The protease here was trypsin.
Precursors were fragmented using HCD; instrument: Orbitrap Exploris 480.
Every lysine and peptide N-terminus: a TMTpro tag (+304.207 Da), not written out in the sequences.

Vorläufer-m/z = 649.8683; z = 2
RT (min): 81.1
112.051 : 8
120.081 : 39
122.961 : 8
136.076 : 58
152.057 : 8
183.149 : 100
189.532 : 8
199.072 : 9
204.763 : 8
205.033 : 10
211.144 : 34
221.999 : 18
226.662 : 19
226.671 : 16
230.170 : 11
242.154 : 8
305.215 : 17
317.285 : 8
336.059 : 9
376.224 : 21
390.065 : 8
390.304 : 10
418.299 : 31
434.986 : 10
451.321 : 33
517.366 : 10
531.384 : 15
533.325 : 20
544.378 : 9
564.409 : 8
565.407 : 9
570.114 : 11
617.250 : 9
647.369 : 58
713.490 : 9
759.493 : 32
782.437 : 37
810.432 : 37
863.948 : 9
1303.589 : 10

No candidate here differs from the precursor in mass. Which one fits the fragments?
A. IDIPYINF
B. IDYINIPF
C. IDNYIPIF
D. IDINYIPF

(C)
The counts of b and y ions that match are 2 for A, 3 for B, 5 for C and 3 for D.

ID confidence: 0.99
Peak labels:
* 136.076 = imm Y
* 647.369 = b3
* 120.081 = imm F
* 810.432 = b4
* 782.437 = a4
* 418.299 = b1
* 376.224 = y3
* 533.325 = b2
* 305.215 = whole tag
* 390.304 = a1